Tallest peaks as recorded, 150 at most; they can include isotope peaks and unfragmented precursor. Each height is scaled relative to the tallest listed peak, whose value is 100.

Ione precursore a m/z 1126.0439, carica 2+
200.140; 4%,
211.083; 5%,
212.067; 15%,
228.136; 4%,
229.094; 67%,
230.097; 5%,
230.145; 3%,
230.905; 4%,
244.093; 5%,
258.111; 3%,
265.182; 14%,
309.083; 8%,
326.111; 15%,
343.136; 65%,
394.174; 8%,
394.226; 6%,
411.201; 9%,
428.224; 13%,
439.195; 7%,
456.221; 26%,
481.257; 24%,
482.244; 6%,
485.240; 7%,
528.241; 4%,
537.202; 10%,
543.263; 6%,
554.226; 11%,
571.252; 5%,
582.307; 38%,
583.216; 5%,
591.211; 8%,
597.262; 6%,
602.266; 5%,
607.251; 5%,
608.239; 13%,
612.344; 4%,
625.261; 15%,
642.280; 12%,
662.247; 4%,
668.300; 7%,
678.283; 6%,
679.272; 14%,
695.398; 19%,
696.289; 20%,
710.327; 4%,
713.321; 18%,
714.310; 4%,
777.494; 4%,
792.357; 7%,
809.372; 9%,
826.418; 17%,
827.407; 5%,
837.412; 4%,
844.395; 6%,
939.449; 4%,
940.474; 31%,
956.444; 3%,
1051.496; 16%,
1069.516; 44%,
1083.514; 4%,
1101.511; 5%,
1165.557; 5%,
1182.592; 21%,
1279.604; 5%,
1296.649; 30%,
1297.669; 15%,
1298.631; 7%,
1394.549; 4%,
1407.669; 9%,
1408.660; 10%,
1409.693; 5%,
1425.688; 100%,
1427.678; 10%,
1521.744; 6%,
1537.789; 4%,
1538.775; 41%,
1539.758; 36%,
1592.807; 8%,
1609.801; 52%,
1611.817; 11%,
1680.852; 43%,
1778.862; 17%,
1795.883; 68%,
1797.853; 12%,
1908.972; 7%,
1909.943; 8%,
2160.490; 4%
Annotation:
- internal-NI-CO, 200.140
- b2-H2O, 211.083
- b2-NH3, 212.067
- internal-NI, 228.136
- b2, 229.094
- b2 13C, 230.097
- internal-EN, 244.093
- internal-DAA, 258.111
- y2, 265.182
- b3-NH3, 326.111
- b3, 343.136
- y3, 394.226
- b4-NH3, 439.195
- b4, 456.221
- y4, 481.257
- b5-NH3, 554.226
- b5, 571.252
- y5, 582.307
- b6-NH3, 625.261
- b6, 642.280
- y6, 695.398
- b7-NH3, 696.289
- b7, 713.321
- b8-NH3, 809.372
- b8, 826.418
- y8, 940.474
- b10-H2O, 1051.496
- y9, 1069.516
- b11-NH3, 1165.557
- b11, 1182.592
- y11-NH3, 1279.604
- y11, 1296.649
- b13-H2O, 1407.669
- b13-NH3, 1408.660
- b13, 1425.688
- y13-NH3, 1521.744
- y13, 1538.775
- y14-NH3, 1592.807
- y14, 1609.801
- y15, 1680.852
- y16-NH3, 1778.862
- y16, 1795.883
- y17, 1908.972
Candidates, best first:
1. NNNIDAAIENIENMLTSENK[+4.0251] | firm, 99%
Chemical formula: C91H147[2H]4N27O37S
Calculated monoisotopic mass: 2250.0736 Da
Bond coverage: 16 of 19
Source protein: Leucine-rich PPR motif-containing protein, mitochondrial (LRPPRC, P42704)
Residues the ladder does not order: N10-I11, N19-K20

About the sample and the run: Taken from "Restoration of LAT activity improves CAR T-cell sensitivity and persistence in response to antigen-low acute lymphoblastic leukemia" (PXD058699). The analysed material came from Homo sapiens. Cleaved with trypsin. Mass spectrometer: Q Exactive HF-X. Note that fragments of known charge are reported as if singly charged.